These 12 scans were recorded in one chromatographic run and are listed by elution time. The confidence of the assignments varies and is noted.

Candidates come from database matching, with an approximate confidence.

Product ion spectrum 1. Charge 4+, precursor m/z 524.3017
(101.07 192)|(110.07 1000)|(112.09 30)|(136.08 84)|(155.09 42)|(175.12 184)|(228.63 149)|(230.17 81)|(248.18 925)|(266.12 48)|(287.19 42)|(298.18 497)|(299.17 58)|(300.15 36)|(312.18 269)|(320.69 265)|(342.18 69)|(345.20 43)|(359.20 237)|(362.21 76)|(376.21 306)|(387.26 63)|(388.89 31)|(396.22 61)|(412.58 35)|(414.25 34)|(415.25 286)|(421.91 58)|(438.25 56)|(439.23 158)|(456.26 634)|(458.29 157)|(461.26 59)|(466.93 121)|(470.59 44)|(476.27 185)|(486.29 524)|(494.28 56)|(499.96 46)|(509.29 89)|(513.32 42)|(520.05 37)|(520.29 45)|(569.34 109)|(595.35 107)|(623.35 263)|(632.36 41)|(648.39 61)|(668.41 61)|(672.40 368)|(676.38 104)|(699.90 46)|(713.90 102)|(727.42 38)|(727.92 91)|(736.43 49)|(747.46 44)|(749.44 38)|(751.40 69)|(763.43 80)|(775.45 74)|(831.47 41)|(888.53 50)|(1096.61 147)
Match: (tmt)-ARGQAHQPSVYVLPPSR as its M+2 isotope [high]
Fragment matches: 101.07 (Imm-Q); 110.07 (Imm-H); 112.09 (Imm-R-NH3); 136.08 (Imm-Y); 175.12 (y_1); 228.63 (y_4++); 230.17 (whole tag); 342.18 (y_3-NH3); 359.20 (y_3); 362.21 (int VYV); 438.25 (y_4-H2O); 439.23 (y_4-NH3); 456.26 (y_4); 509.29 (y_9++); 569.34 (y_5); 668.41 (y_6); 831.47 (y_7); 1096.61 (y_10-H2O)

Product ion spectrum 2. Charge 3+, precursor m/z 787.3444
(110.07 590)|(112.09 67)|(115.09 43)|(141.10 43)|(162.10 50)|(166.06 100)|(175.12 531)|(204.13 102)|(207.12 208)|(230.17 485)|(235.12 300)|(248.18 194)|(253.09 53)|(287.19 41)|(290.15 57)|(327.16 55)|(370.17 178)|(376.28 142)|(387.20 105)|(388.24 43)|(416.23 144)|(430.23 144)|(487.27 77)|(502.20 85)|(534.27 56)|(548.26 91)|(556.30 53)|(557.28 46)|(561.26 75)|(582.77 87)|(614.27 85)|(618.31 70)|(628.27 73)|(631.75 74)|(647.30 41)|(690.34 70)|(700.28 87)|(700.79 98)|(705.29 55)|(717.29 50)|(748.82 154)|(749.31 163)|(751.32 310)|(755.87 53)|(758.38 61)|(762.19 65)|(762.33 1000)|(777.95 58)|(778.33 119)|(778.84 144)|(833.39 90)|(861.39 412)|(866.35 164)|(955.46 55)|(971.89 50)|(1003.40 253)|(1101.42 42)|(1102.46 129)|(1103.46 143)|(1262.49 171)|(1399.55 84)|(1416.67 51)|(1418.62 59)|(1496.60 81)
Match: (tmt)-GEAC(cam)DVPHC(cam)VHDC(cam)GFPDR as its M+3 isotope [very high]
Fragment matches: 110.07 (Imm-H); 112.09 (Imm-R-NH3); 175.12 (y_1); 207.12 (int PH-CO); 230.17 (whole tag); 235.12 (int PH); 253.09 (int HD); 287.19 (b_1); 290.15 (y_2); 370.17 (y_3-NH3); 387.20 (y_3); 388.24 (a_2); 416.23 (b_2); 487.27 (b_3); 502.20 (y_8++); 534.27 (y_4); 548.26 (b_8++); 628.27 (b_9++); 631.75 (y_10++); 647.30 (b_4); 700.28 (y_11++); 700.79 (y_11++ iso1); 748.82 (y_12++); 751.32 (y_6); 762.33 (b_5); 861.39 (b_6); 866.35 (y_7); 1003.40 (y_8); 1102.46 (y_9); 1103.46 (y_9 iso1); 1262.49 (y_10); 1399.55 (y_11); 1496.60 (y_12)

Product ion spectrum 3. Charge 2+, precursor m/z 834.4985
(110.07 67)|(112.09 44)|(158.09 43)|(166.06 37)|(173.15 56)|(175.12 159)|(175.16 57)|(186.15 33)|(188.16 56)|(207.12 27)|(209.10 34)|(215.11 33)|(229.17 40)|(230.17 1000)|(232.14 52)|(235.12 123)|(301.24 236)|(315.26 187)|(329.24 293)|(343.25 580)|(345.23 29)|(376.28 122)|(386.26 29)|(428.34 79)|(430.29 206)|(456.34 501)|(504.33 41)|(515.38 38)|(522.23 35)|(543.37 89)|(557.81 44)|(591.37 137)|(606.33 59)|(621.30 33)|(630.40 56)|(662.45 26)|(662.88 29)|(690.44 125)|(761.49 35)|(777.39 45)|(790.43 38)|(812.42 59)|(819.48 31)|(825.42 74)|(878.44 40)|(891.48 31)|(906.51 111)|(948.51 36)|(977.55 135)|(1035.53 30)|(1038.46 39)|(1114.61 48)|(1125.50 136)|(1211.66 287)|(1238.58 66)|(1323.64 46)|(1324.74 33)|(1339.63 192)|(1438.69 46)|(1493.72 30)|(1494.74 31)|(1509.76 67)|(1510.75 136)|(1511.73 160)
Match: (tmt)-LLPHASEVSQK(tmt) as its M+1 isotope [very high]
Fragment matches: 110.07 (Imm-H); 230.17 (whole tag); 315.26 (a_1); 343.25 (b_1); 376.28 (y_1); 428.34 (a_2); 456.34 (b_2); 504.33 (y_2); 522.23 (int PHASE); 557.81 (y_8++); 591.37 (y_3); 606.33 (y_9++); 621.30 (int PHASEV); 662.88 (y_10++); 761.49 (b_5); 819.48 (y_5); 906.51 (y_6); 977.55 (b_7); 1114.61 (y_8); 1211.66 (y_9); 1324.74 (y_10)

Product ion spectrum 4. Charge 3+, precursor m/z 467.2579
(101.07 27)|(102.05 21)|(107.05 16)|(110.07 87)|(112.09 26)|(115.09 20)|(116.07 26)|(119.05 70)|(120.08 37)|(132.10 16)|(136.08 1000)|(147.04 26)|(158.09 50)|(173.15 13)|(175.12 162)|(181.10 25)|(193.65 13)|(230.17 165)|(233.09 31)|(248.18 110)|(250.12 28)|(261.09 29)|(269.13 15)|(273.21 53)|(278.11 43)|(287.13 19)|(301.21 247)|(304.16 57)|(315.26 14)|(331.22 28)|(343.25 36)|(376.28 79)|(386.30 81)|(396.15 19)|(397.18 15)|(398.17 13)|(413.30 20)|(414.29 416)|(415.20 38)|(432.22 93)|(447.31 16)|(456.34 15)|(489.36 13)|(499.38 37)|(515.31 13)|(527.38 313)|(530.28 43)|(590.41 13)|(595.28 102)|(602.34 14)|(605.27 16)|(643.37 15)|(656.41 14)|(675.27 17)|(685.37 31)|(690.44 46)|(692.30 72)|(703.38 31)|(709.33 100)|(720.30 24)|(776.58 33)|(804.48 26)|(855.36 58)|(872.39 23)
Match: (tmt)-AILYNYQER as its M+1 isotope [very high]
Fragment matches: 101.07 (Imm-Q); 102.05 (Imm-E); 112.09 (Imm-R-NH3); 136.08 (Imm-Y); 158.09 (y_1-NH3); 175.12 (y_1); 230.17 (whole tag); 250.12 (int YN-CO); 273.21 (a_1); 278.11 (int YN); 287.13 (y_2-NH3); 301.21 (b_1); 304.16 (y_2); 386.30 (a_2); 414.29 (b_2); 415.20 (y_3-NH3); 432.22 (y_3); 499.38 (a_3); 527.38 (b_3); 595.28 (y_4); 690.44 (b_4); 692.30 (y_5-NH3); 709.33 (y_5); 804.48 (b_5); 855.36 (y_6-NH3); 872.39 (y_6)

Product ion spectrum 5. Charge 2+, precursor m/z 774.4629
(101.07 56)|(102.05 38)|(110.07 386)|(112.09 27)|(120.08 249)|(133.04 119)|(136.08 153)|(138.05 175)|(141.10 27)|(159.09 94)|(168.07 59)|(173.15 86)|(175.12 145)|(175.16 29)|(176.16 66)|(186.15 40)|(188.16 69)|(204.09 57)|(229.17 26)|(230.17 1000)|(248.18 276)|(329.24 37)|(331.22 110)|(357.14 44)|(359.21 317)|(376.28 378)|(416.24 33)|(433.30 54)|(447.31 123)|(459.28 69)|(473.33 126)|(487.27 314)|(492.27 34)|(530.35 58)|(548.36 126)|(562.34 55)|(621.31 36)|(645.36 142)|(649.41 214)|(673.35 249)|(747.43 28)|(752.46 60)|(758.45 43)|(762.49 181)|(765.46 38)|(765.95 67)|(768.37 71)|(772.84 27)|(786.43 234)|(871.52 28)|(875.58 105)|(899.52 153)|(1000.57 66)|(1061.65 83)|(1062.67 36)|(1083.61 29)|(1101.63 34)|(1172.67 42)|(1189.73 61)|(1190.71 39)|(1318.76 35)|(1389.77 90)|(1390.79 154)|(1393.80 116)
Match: (tmt)-EQWLLTTAK(tmt) [very high]
Fragment matches: 101.07 (Imm-Q); 102.05 (Imm-E); 159.09 (Imm-W); 230.17 (whole tag); 331.22 (a_1); 359.21 (b_1); 376.28 (y_1); 447.31 (y_2); 459.28 (a_2); 487.27 (b_2); 530.35 (y_3-H2O); 548.36 (y_3); 645.36 (a_3); 649.41 (y_4); 673.35 (b_3); 762.49 (y_5); 765.46 (precursor-H2O++); 765.95 (precursor-NH3++); 786.43 (b_4); 871.52 (a_5); 875.58 (y_6); 899.52 (b_5); 1000.57 (b_6); 1061.65 (y_7); 1083.61 (b_7-H2O)

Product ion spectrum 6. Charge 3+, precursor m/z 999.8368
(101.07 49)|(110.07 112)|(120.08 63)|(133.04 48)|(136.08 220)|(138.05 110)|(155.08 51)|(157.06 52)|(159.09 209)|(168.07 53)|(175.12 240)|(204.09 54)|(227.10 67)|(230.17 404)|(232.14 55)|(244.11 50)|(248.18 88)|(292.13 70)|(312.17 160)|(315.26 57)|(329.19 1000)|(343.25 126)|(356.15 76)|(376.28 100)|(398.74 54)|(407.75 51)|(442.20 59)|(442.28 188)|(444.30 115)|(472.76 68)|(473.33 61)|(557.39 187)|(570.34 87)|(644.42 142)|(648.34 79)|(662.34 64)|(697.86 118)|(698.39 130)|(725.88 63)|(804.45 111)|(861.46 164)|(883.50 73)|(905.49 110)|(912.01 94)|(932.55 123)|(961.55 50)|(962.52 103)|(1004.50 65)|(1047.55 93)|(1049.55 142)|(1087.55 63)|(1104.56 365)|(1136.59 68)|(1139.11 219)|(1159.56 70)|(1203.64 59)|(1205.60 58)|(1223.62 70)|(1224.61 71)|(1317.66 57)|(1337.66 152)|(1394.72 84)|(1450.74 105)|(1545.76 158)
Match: (tmt)-ITISC(cam)TGSSSNIGGNNVGWYQQLPGR as its M+2 isotope [very high]
Fragment matches: 101.07 (Imm-Q); 133.04 (Imm-C(cam)); 136.08 (Imm-Y); 155.08 (int PG); 159.09 (Imm-W); 175.12 (y_1); 230.17 (whole tag); 232.14 (y_2); 244.11 (int GW); 292.13 (int YQ); 312.17 (y_3-NH3); 315.26 (a_1); 329.19 (y_3); 343.25 (b_1); 442.28 (y_4); 444.30 (b_2); 557.39 (b_3); 570.34 (y_5); 644.42 (b_4); 698.39 (y_6); 804.45 (b_5); 861.46 (y_7); 905.49 (b_6); 962.52 (b_7); 1047.55 (y_8); 1049.55 (b_8); 1104.56 (y_9); 1136.59 (b_9); 1203.64 (y_10); 1205.60 (b_10-H2O); 1223.62 (b_10); 1317.66 (y_11); 1337.66 (b_11); 1450.74 (b_12); 1545.76 (y_14)

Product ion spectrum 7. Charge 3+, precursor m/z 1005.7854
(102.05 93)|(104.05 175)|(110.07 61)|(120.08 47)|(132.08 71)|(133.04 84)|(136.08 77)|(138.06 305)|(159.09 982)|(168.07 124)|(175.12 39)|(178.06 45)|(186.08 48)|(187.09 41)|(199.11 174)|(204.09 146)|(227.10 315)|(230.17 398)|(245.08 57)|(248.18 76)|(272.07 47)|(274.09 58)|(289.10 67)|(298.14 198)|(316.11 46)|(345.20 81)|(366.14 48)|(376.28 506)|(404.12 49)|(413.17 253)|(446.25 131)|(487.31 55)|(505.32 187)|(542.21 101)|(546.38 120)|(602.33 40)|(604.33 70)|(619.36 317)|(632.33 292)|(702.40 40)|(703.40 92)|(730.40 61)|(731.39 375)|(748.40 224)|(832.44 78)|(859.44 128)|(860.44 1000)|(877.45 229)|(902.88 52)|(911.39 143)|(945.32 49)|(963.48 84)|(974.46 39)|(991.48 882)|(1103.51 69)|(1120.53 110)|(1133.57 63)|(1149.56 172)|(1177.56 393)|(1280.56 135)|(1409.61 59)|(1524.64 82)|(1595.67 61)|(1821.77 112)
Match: (tmt)-DTWVEMWP(ox)EADEC(cam)QDEENEK(tmt) as its M+1 isotope [low]; or (tmt)-DTWVEMW(ox)PEADEC(cam)QDEENEK(tmt) as its M+1 isotope [very low]
The site of the modification is ambiguous.
Fragment matches, taking the likeliest candidate: 102.05 (Imm-E); 104.05 (Imm-M); 133.04 (Imm-C(cam)); 159.09 (Imm-W); 230.17 (whole tag); 245.08 (int DE); 289.10 (int C(cam)Q); 316.11 (int EAD); 345.20 (b_1); 376.28 (y_1); 404.12 (int C(cam)QD); 446.25 (b_2); 487.31 (y_2-H2O); 505.32 (y_2); 602.33 (y_3-NH3); 604.33 (a_3); 619.36 (y_3); 632.33 (b_3); 703.40 (a_4); 730.40 (y_4-H2O); 731.39 (b_4); 748.40 (y_4); 832.44 (a_5); 859.44 (y_5-H2O); 860.44 (b_5); 877.45 (y_5); 963.48 (a_6); 974.46 (y_6-H2O); 991.48 (b_6); 1103.51 (y_7-NH3); 1120.53 (y_7); 1149.56 (a_7); 1177.56 (b_7); 1280.56 (y_8); 1409.61 (y_9); 1524.64 (y_10); 1595.67 (y_11)

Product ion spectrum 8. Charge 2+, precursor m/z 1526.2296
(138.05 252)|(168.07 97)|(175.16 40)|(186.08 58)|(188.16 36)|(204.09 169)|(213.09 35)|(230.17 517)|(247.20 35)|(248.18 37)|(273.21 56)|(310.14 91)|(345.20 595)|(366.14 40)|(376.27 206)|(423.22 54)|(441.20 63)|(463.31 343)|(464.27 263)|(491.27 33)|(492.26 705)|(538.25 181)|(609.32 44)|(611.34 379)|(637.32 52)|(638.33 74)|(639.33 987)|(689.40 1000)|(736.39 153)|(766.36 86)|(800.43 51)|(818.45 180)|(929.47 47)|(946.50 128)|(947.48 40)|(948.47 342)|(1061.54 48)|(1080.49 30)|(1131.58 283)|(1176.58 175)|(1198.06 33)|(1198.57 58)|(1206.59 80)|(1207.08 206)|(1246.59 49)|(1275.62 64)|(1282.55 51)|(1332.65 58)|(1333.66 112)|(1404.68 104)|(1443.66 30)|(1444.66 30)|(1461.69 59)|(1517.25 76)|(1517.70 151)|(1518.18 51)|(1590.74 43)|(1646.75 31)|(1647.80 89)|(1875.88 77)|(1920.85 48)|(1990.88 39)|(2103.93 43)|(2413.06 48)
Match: (tmt)-DFFPPDIDVEWQSN(deam)GQQEPESK(tmt) [very high]
Fragment matches: 213.09 (int PD); 230.17 (whole tag); 310.14 (int PPD); 345.20 (b_1); 376.27 (y_1); 423.22 (int PPDI); 441.20 (int PDID); 463.31 (y_2); 464.27 (a_2); 492.26 (b_2); 538.25 (int PPDID); 611.34 (a_3); 637.32 (int PPDIDV); 639.33 (b_3); 689.40 (y_4); 736.39 (b_4); 800.43 (y_5-H2O); 818.45 (y_5); 929.47 (y_6-NH3); 946.50 (y_6); 948.47 (b_6); 1061.54 (b_7); 1131.58 (y_8); 1176.58 (b_8); 1198.06 (y_19-H2O++); 1198.57 (y_19-NH3++); 1207.08 (y_19++); 1246.59 (y_9); 1333.66 (y_10); 1404.68 (b_10); 1444.66 (y_11-NH3); 1461.69 (y_11); 1517.25 (precursor-H2O++); 1517.70 (precursor-NH3++); 1590.74 (b_11); 1647.80 (y_12); 1875.88 (y_14)

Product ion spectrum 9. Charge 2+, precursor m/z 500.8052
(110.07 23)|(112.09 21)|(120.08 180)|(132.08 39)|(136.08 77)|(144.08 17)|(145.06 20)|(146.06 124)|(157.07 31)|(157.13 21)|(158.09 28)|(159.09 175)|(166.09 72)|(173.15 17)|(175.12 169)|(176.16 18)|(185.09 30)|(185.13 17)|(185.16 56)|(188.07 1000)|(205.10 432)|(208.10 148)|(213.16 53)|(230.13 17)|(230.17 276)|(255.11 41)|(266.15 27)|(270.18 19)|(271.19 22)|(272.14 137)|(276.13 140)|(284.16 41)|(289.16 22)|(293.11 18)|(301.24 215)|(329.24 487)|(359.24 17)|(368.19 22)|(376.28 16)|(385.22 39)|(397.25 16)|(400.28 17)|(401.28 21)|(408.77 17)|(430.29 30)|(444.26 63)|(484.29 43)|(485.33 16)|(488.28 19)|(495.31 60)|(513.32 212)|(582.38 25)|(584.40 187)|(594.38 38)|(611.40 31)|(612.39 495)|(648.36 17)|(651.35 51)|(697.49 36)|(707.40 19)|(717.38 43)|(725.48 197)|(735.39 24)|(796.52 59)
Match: (tmt)-VPSVLAW [high]
Fragment matches: 157.13 (int LA-CO); 159.09 (Imm-W); 185.09 (int PS); 185.13 (int LA); 185.16 (int VL-CO); 205.10 (y_1); 213.16 (int VL); 230.17 (whole tag); 266.15 (int PSV-H2O); 276.13 (y_2); 284.16 (int PSV); 301.24 (a_1); 329.24 (b_1); 397.25 (int PSVL); 485.33 (a_3); 488.28 (y_4); 495.31 (b_3-H2O); 513.32 (b_3); 584.40 (a_4); 594.38 (b_4-H2O); 612.39 (b_4); 697.49 (a_5); 725.48 (b_5); 796.52 (b_6)

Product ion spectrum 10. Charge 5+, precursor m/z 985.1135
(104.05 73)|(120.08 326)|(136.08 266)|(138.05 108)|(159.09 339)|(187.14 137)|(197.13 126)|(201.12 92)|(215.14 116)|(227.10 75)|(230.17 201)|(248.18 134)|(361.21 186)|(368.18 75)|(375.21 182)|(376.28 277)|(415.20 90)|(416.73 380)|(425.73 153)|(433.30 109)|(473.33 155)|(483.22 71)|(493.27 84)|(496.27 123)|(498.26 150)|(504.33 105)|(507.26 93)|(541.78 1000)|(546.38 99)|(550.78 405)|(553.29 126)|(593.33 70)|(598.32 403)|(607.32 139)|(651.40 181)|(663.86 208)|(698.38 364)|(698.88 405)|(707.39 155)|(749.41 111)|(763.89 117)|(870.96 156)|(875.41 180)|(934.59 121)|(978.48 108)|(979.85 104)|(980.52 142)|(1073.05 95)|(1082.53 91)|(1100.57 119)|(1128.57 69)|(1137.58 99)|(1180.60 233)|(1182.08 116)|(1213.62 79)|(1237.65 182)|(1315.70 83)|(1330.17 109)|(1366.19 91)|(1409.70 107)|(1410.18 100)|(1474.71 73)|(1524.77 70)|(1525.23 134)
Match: (tmt)-EHGPVTYSILSMLTITESAWLSQSVFTC(cam)HVEHN(deam)GIIFQK(tmt) as its M+2 isotope [moderate]; or (tmt)-EHGPVTYSILSMLTITESAWLSQSVFTC(cam)HVEHNGIIFQK(tmt) as its M+3 isotope [very low]
Deamidation and a 13C precursor both add about 1 Da.
Fragment matches, taking the likeliest candidate: 104.05 (Imm-M); 120.08 (Imm-F); 136.08 (Imm-Y); 159.09 (Imm-W); 187.14 (int LT-CO); 197.13 (int PV); 201.12 (int VT); 215.14 (int LT); 230.17 (whole tag); 375.21 (b_5++); 376.28 (y_1); 416.73 (b_6-H2O++); 425.73 (b_6++); 496.27 (b_2); 498.26 (b_7-H2O++); 504.33 (y_2); 507.26 (b_7++); 541.78 (b_8-H2O++); 550.78 (b_8++); 553.29 (b_3); 598.32 (b_9-H2O++); 607.32 (b_9++); 651.40 (y_3); 663.86 (b_10++); 698.38 (b_11-H2O++); 698.88 (b_11-H2O++ iso1); 707.39 (b_11++); 749.41 (b_5); 763.89 (b_12-H2O++); 870.96 (b_14-H2O++); 934.59 (y_6); 980.52 (y_14++); 1082.53 (b_8-H2O); 1100.57 (b_8); 1128.57 (y_17-H2O++); 1137.58 (y_17++); 1213.62 (b_9); 1237.65 (y_19++); 1315.70 (y_9); 1366.19 (y_21++); 1409.70 (y_22++); 1524.77 (y_24++)

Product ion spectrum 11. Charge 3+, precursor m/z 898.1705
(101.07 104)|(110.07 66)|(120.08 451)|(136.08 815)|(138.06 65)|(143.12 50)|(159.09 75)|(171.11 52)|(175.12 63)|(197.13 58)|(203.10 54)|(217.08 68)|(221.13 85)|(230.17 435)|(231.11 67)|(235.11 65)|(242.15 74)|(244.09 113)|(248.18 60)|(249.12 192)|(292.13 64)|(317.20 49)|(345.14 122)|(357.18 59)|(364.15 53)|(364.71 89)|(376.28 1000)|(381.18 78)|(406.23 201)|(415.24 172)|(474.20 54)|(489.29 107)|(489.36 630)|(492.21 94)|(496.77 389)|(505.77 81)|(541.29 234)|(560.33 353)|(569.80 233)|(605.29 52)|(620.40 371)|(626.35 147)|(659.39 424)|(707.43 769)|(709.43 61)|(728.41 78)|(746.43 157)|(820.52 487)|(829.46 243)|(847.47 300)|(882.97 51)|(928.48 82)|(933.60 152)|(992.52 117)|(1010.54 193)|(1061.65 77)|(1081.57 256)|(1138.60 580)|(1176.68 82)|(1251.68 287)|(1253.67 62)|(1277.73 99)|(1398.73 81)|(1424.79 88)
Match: (tmt)-STAAVSTYAGIFTDQLLSM(ox)LK(tmt) as its M+1 isotope [high]
Fragment matches: 101.07 (Imm-Q); 120.08 (Imm-F); 136.08 (Imm-Y); 143.12 (int AV-CO); 171.11 (int AV); 217.08 (int TD); 221.13 (int FT-CO); 230.17 (whole tag); 231.11 (int FT-H2O); 235.11 (int YA); 242.15 (int QL); 244.09 (int DQ); 249.12 (int FT); 292.13 (int YAG); 317.20 (b_1); 345.14 (int TDQ); 357.18 (int DQL); 364.15 (int FTD); 376.28 (y_1); 489.29 (b_3); 489.36 (y_2); 492.21 (int FTDQ); 560.33 (b_4); 659.39 (b_5); 728.41 (b_6-H2O); 746.43 (b_6); 829.46 (b_7-H2O); 847.47 (b_7); 992.52 (b_8-H2O); 1010.54 (b_8); 1081.57 (b_9); 1138.60 (b_10); 1251.68 (b_11)

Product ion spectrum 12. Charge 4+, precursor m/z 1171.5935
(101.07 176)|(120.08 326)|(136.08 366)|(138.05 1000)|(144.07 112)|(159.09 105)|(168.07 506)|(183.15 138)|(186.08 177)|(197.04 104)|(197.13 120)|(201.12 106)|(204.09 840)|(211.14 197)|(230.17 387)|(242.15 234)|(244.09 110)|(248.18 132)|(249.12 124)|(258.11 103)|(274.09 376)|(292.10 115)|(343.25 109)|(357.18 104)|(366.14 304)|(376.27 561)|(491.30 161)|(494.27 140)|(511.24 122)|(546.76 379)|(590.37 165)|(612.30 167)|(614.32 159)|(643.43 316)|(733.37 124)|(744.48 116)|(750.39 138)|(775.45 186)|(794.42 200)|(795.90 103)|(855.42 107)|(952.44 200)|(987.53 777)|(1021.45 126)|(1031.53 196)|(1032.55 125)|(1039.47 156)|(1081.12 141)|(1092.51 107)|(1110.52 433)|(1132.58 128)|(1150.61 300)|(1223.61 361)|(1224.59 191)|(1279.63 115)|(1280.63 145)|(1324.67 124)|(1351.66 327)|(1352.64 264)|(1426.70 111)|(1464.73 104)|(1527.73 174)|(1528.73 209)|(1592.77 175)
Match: (tmt)-IYEDSDSALQLQDFYQEVANPLLTAVTFEYPDNAVDK(tmt) as its M+3 isotope [high]
Fragment matches: 101.07 (Imm-Q); 120.08 (Imm-F); 136.08 (Imm-Y); 230.17 (whole tag); 343.25 (b_1); 357.18 (int LQD); 376.27 (y_1); 491.30 (y_2); 494.27 (y_7++); 590.37 (y_3); 750.39 (b_4); 775.45 (y_5); 952.44 (b_6); 987.53 (y_7); 1021.45 (b_7-H2O); 1039.47 (b_7); 1092.51 (b_8-H2O); 1110.52 (b_8); 1132.58 (y_8-H2O); 1150.61 (y_8); 1223.61 (b_9); 1279.63 (y_9); 1280.63 (y_9 iso1); 1351.66 (b_10); 1426.70 (y_10); 1464.73 (b_11); 1527.73 (y_11); 1528.73 (y_11 iso1); 1592.77 (b_12)

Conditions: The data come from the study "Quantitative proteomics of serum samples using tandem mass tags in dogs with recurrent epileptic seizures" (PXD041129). The sample was sourced from Canis lupus. Serum proteomes of dogs were compared across four groups: healthy controls, idiopathic epilepsy with antiepileptic medication, idiopathic epilepsy without medication, and structural epilepsy. Samples were labeled with TMT six-plex and pooled with an internal standard. Recorded for this sample: material: serum. Digest: trypsin. Instrument | Q Exactive.